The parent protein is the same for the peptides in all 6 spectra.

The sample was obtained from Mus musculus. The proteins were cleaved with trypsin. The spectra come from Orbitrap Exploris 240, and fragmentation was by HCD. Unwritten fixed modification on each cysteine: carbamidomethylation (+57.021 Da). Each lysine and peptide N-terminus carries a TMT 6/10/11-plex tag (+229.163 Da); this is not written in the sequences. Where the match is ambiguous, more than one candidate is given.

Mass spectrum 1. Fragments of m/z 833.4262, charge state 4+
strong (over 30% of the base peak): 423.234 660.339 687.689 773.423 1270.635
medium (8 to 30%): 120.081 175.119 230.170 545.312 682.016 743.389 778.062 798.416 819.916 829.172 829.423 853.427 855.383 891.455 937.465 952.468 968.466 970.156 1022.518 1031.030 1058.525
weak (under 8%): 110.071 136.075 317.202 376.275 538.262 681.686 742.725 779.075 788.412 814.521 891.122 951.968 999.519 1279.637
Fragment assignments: y1 +R at 175.12, y3 +FT at 423.23, y4 +D at 538.26, y7 +STE at 855.38, y8 +L at 968.47, y15++ at 1031.03, y15+++ at 687.69, y18+++ +GVD at 778.06, y20++ +PE at 1279.64, y20+++ at 853.43, y21+++ +L at 891.12, b1 +S at 317.20, b3 +VE at 545.31, b4 +D at 660.34, b5 +L at 773.42, b7 +PE at 999.52, b10 +GVD at 1270.64, b16+++ at 742.73, b17+++ +H at 788.41, b22+++ at 970.16, y15-NH3++ at 1022.52, parent-NH3++++ at 829.17, imm. H at 110.07, imm. F at 120.08, whole tag at 230.17, parent-NH3++++ 13C at 829.42, y21+++ 13C at 891.46
Proposed sequence: SVEDLPEGVDPSRKEEHLSTEDFTR (confident, 99%)

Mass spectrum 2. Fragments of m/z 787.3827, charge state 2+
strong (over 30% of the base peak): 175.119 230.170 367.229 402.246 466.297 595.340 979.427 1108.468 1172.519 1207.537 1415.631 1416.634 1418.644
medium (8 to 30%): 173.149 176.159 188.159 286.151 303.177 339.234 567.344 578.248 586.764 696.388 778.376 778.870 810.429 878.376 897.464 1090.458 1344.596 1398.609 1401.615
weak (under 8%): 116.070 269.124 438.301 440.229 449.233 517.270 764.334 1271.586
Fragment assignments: y1 +R at 175.12, y2 +Q at 303.18, y3 +V at 402.25, y4 +D at 517.27, y6 +SC at 764.33, y7 +N at 878.38, y8 +T at 979.43, y9 +E at 1108.47, y10 +V at 1207.54, b1 +H at 367.23, b2 +V at 466.30, b3 +E at 595.34, b4 +T at 696.39, b5 +N at 810.43, b6 +S at 897.46, b6++ at 449.23, b8 +CD at 1172.52, b8++ at 586.76, b9 +V at 1271.59, y2-NH3 at 286.15, y9-H2O at 1090.46, b6-H2O++ at 440.23, b8-NH3++ at 578.25, a1 at 339.23, a2 at 438.30, a3 at 567.34, parent-H2O++ at 778.38, parent-NH3++ at 778.87, whole tag at 230.17
Proposed sequence: HVETNSCDVQR (confident, 99%)

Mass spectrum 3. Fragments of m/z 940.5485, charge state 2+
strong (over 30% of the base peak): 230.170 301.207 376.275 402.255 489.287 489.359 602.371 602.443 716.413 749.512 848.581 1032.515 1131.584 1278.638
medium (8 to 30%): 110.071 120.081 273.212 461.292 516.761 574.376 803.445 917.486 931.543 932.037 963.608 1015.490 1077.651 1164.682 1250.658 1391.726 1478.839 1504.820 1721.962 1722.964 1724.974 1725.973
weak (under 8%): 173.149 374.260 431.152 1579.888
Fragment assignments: y1 +K at 376.28, y2 +L at 489.36, y3 +I at 602.44, y4 +F at 749.51, y5 +V at 848.58, y6 +D at 963.61, y7 +N at 1077.65, y8 +S at 1164.68, y11 +SLN at 1478.84, y12 +T at 1579.89, b1 +A at 301.21, b2 +T at 402.26, b3 +S at 489.29, b4 +L at 602.37, b5 +N at 716.41, b6 +S at 803.45, b7 +N at 917.49, b8 +D at 1032.52, b9 +V at 1131.58, b11 +FI at 1391.73, b12 +L at 1504.82, b8-NH3 at 1015.49, a1 at 273.21, a2 at 374.26, a3 at 461.29, a4 at 574.38, parent-H2O++ at 931.54, parent-NH3++ at 932.04, int NSND at 431.15, imm. F at 120.08, whole tag at 230.17
Proposed sequence: ATSLNSNDVFILK (confident, 99%)

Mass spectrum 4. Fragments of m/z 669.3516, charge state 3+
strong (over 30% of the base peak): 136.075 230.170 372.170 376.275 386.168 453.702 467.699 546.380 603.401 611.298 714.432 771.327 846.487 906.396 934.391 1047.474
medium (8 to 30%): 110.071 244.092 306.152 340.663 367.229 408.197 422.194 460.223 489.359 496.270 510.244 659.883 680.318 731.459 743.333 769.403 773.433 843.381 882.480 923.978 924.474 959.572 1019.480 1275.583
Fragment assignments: y1 +K at 376.28, y2 +L at 489.36, y3 +G at 546.38, y4 +G at 603.40, y5 +Q at 731.46, y6 +D at 846.49, y7 +L at 959.57, b1 +H at 367.23, b2 +E at 496.27, b3 +D at 611.30, b3++ at 306.15, b4 +C at 771.33, b4++ at 386.17, b5 +Y at 934.39, b5++ at 467.70, b6 +I at 1047.47, b8 +LD at 1275.58, y5-NH3 at 714.43, a4 at 743.33, a5 at 906.40, a6 at 1019.48, int DQ at 244.09, imm. H at 110.07, imm. Y at 136.08, whole tag at 230.17
Proposed sequence: HEDCYILDQGGLK (confident, 99%)

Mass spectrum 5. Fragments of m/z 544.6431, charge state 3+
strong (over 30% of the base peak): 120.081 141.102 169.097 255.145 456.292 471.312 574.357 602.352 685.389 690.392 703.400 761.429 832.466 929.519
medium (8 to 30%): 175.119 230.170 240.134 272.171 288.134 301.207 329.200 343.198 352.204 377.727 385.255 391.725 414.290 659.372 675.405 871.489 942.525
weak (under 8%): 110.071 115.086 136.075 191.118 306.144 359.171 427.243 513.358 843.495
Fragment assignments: y1 +R at 175.12, y2 +P at 272.17, y3 +L at 385.26, y4 +A at 456.29, y6 +FS at 690.39, y7 +A at 761.43, y8 +A at 832.47, y9 +P at 929.52, b1 +A at 301.21, b2 +L at 414.29, b3 +G at 471.31, b4 +M at 602.35, b5 +T at 703.40, b7 +PA at 871.49, b8 +A at 942.53, y2-NH3 at 255.15, b5-H2O at 685.39, a4 at 574.36, a5 at 675.41, a7 at 843.50, int PA-CO at 141.10, int PA at 169.10, int PAA at 240.13, int AFS-H2O at 288.13, int AFS at 306.14, imm. F at 120.08, whole tag at 230.17
Proposed sequence: ALGMTPAAFSALPR (confident, 99%)

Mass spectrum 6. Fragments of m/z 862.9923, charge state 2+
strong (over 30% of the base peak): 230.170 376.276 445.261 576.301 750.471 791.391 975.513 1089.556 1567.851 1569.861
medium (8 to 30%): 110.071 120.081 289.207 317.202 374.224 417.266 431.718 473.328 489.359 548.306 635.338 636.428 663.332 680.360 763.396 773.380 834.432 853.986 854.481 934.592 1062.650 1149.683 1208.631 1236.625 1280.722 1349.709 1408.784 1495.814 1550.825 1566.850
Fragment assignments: y1 +K at 376.28, y2 +I at 489.36, y3 +F at 636.43, y4 +N at 750.47, y6 +AL at 934.59, y7 +Q at 1062.65, y8 +S at 1149.68, y9 +M at 1280.72, y11 +GA at 1408.78, b1 +S at 317.20, b2 +G at 374.22, b3 +A at 445.26, b4 +M at 576.30, b5 +S at 663.33, b6 +Q at 791.39, b8 +AL at 975.51, b9 +N at 1089.56, b10 +F at 1236.63, b11 +I at 1349.71, b6-H2O at 773.38, a1 at 289.21, a3 at 417.27, a4 at 548.31, a5 at 635.34, a6 at 763.40, a10 at 1208.63, parent-H2O++ at 853.99, parent-NH3++ at 854.48, imm. F at 120.08, whole tag at 230.17
Proposed sequence: SGAMSQALNFIK (confident, 99%)

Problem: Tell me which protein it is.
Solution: Villin-1 (Vil1, Q62468).

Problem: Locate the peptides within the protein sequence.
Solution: HVETNSCDVQR (128-138), HEDCYILDQGGLK (282-294), SGAMSQALNFIK (309-320), ATSLNSNDVFILK (537-549), SVEDLPEGVDPSRKEEHLSTEDFTR (776-800), ALGMTPAAFSALPR (801-814).

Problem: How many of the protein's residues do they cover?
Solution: The protein has 827 residues and they cover 88 of them (11%).